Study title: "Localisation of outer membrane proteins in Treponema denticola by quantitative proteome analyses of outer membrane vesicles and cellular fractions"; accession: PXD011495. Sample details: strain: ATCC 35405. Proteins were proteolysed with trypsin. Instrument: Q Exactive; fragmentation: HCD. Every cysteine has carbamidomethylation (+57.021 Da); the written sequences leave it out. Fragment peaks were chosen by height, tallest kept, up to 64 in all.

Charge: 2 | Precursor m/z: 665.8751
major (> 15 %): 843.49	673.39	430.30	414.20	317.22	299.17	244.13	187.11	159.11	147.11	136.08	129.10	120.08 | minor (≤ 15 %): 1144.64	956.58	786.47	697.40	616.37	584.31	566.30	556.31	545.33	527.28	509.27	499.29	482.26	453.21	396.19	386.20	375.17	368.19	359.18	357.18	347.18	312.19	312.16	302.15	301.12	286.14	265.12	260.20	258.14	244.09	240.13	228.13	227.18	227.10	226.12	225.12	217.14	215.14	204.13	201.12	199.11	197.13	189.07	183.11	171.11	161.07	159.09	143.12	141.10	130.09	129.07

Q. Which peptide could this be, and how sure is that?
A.
1. SVGMIGLGADIGIK - confident, 99%

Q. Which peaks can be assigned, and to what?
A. y1 = 147.11; y2 = 260.20; y3 = 317.22; y4 = 430.30; y5 = 545.33; y6 = 616.37; y7 = 673.39; y8 = 786.47; y9 = 843.49; y10 = 956.58; y12 = 1144.64; b2 = 187.11; b3 = 244.13; b4 = 375.17; y1-H2O = 129.10; y1-NH3 = 130.09; b3-H2O = 226.12; a2 = 159.11; a4 = 347.18; internal GA = 129.07; internal IG-CO = 143.12; internal GM-CO = 161.07; internal IG = 171.11; internal GM = 189.07; internal GLG = 228.13; internal GAD = 244.09; internal DIG = 286.14; internal GLGA = 299.17; internal GMI = 302.15; internal LGAD = 357.18; internal GMIG = 359.18

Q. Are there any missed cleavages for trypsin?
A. Count: 0.

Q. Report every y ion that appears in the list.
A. y1, y2, y3, y4, y5, y6, y7, y8, y9, y10 and y12.

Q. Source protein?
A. Outer membrane protein beta-barrel domain-containing protein (TDE_2674, Q73JA1), residues 182 to 195.